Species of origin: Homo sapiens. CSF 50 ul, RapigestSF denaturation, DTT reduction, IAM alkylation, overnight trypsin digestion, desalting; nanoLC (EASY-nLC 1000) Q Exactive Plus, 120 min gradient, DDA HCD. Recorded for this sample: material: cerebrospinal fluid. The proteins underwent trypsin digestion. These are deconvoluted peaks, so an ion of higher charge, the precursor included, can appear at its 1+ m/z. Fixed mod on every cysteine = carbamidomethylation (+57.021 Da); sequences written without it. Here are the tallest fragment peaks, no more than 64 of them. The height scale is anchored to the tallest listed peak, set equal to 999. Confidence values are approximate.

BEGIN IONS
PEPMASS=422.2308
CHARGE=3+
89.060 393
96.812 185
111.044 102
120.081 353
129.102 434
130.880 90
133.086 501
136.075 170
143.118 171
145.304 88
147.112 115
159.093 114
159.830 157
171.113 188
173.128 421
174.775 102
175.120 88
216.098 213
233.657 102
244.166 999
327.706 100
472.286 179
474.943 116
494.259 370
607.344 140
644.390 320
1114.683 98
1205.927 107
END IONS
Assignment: TNLESILSYPK, confident, 99%
Formula: C57H93N13O19
Monoisotopic mass: 1263.6711 Da
Explained intensity: 38%
Cleavages seen: 5 of 10
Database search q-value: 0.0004
Protein match: Plasma protease C1 inhibitor (SERPING1, P05155)
Position in protein: 191-201
Marked peaks: y1-H2O = 129.102, immonium Y = 136.075, y1 = 147.112, b2 = 216.098, y2 = 244.166, y4 = 494.259, y5 = 607.344